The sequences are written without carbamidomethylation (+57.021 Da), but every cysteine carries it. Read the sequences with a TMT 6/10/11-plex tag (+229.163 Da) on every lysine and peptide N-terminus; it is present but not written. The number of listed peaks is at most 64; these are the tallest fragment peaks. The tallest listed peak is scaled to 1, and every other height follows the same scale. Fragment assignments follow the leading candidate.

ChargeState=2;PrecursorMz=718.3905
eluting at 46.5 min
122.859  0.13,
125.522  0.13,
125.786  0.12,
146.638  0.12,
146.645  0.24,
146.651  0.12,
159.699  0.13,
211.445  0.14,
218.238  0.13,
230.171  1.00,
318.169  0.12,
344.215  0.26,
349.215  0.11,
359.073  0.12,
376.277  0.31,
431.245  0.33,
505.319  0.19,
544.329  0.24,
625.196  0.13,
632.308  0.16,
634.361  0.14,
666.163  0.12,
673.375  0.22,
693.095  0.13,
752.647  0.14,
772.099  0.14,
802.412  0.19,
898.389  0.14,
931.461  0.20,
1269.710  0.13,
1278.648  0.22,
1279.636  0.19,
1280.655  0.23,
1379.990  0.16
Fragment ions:
376.277 → y(1) +K
505.319 → y(2) +E
634.361 → y(3) +E
344.215 → b(1) +N
431.245 → b(2) +S
544.329 → b(3) +I
673.375 → b(4) +E
802.412 → b(5) +E
931.461 → b(6) +E
230.171 → intact tag
Best hit: NSIEEEEK, 99%
PTMs: only the fixed ones; Chemical formula: C55[13C]8H104N12[15N]2O23; Mass error: +3.9 ppm; Explained intensity: 47%; Cleavages seen: 7 of 7; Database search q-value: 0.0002; Observed mass: 1434.766 Da; Residues whose order the peaks leave open: none

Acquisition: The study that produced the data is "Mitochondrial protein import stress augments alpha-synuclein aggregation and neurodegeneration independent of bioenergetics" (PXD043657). Sample source (organism): Mus musculus. The sample: material: spinal cord, Triton X-100 insoluble fraction; extract: 0.5% Triton X-100 insoluble fraction. enzyme=trypsin. Instrument for these spectra: Orbitrap Fusion Lumos.